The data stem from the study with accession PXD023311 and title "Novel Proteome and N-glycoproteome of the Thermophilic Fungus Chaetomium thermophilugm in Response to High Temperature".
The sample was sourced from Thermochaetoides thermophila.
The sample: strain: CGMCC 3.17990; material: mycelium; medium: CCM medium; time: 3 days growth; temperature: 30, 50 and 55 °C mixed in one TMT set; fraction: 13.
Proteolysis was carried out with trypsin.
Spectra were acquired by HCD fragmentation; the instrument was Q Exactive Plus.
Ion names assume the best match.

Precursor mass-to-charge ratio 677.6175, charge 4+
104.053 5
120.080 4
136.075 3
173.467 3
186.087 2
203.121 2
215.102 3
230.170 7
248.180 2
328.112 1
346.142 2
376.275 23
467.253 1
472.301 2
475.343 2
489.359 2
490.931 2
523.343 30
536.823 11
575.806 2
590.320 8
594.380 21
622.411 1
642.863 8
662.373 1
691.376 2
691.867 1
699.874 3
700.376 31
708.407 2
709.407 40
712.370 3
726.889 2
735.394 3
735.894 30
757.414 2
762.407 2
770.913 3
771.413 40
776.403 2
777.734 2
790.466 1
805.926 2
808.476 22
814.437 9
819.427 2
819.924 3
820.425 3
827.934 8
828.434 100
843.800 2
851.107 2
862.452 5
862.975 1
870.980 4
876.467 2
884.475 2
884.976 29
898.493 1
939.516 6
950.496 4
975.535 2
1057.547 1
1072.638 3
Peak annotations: 104.053 = immonium M, 120.080 = immonium F, 186.087 = int AN, 215.102 = int VD, 230.170 = cleaved tag, 328.112 = int PDD, 346.142 = int MVD, 376.275 = y1, 472.301 = b4 2+, 523.343 = y2, 536.823 = b5 2+, 594.380 = y3, 642.863 = b7 2+, 691.376 = b8-H2O 2+, 691.867 = b8-NH3 2+, 700.376 = b8 2+, 709.407 = y4, 712.370 = y11 2+, 726.889 = b9-H2O 2+, 735.894 = b9 2+, 762.407 = b10-H2O 2+, 771.413 = b10 2+, 790.466 = y5-H2O, 808.476 = y5, 819.427 = b11-H2O 2+, 819.924 = b11-NH3 2+, 820.425 = b11-NH3 2+ M+1, 828.434 = b11 2+, 876.467 = b12-NH3 2+, 884.976 = b12 2+, 939.516 = y6, 950.496 = b13 2+, 1057.547 = b15 2+, 1072.638 = b5
What it could be: {"(tmt)-EK(tmt)LNEPDDAANLMVDAFK(tmt)": "almost certain, 99%"}
PTMs: a TMT 6/10/11-plex tag on the N-terminus, a TMT 6/10/11-plex tag on K2 and a TMT 6/10/11-plex tag on K18; Elemental formula: C111[13C]12H198N25[15N]3O37S; Monoisotopic mass: 2706.4507 Da; Precursor neutral mass: 2706.441 Da; Order not shown by the fragments: E1-N4, P6-D7